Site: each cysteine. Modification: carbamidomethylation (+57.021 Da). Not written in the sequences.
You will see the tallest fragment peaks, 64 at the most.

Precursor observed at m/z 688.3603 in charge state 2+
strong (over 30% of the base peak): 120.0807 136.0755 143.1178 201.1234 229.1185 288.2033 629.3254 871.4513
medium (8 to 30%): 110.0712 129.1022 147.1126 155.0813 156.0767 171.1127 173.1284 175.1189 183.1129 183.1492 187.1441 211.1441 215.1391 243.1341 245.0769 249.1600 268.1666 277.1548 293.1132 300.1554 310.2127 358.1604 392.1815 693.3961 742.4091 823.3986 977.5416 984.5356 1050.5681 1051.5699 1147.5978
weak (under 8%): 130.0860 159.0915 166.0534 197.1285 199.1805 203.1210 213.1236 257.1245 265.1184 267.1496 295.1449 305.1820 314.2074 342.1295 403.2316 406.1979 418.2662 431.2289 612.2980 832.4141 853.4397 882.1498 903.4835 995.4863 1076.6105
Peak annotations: 136.0755 is Imm-Y; 201.1234 is a2; 629.3254 is y5; 871.4513 is y7; 288.2033 is y2; 229.1185 is b2; 984.5356 is y8; 742.4091 is y6; 392.1815 is b3; 175.1189 is y1; 249.1600 is int(LY-CO); 243.1341 is int(IE); 215.1391 is int(IE-CO); 183.1492 is int(IP-CO); 211.1441 is int(IP); 277.1548 is int(LY); 358.1604 is int(EDI); 1147.5978 is y9; 245.0769 is int(ED); 406.1979 is int(YIE); 403.2316 is y3; 853.4397 is y7-H2O; 612.2980 is y5-NH3; 342.1295 is int(PED)
Top candidate: DLYIEIPEDIR
Probability correct: 0.99
Mods: none | Theoretical neutral mass: 1374.7031 Da | Mass error: +2.1 ppm | Cleavages seen: 8 of 10
Likely also present: GIEVGNIFQLGTK [z=2] - 147.1126 is y1; 171.1127 is b2; 300.1554 is b3; 305.1820 is y3; 418.2662 is y4; 693.3961 is y6; 977.5416 is y9; 1076.6105 is y10

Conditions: The peptides come from proteins digested with trypsin. Instrument = Orbitrap Exploris 480; fragmentation = HCD.